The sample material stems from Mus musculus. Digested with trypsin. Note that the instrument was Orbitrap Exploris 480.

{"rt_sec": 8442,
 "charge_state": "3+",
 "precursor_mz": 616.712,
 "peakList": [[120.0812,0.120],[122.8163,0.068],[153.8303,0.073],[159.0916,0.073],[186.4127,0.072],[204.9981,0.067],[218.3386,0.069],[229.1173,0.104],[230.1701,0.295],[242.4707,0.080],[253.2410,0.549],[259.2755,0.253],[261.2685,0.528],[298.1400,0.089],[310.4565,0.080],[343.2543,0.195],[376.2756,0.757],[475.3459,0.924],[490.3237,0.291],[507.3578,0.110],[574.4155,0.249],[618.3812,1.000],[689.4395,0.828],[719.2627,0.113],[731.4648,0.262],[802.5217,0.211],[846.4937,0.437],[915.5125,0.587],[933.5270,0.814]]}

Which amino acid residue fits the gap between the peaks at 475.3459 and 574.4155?
With a residue mass of 99.0684, valine (V) matches the gap of 99.0696.

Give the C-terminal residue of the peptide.
That is lysine (K).

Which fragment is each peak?
376.2756 -> y1 +K(tmt) | 475.3459 -> y2 +V | 574.4155 -> y3 +V | 689.4395 -> y4 +D | 802.5217 -> y5 +I | 343.2543 -> b1 +(tmt)-L | 490.3237 -> b2 +F | 618.3812 -> b3 +Q | 731.4648 -> b4 +L | 846.4937 -> b5 +D | 933.5270 -> b6 +S | 915.5125 -> b6-H2O | 229.1173 -> int LD | 120.0812 -> immonium F | 230.1701 -> whole tag

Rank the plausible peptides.
(tmt)-LFQLDSLIDVVK(tmt) (very high)

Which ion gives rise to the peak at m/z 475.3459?
m/z 475.3459, ion y2, the last 2 residues (VK), charge 1+.

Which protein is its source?
Nuclear RNA export factor 7 (Nxf7, Q80SZ6), residues 280 to 291.

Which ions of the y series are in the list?
y1, y2, y3, y4 and y5.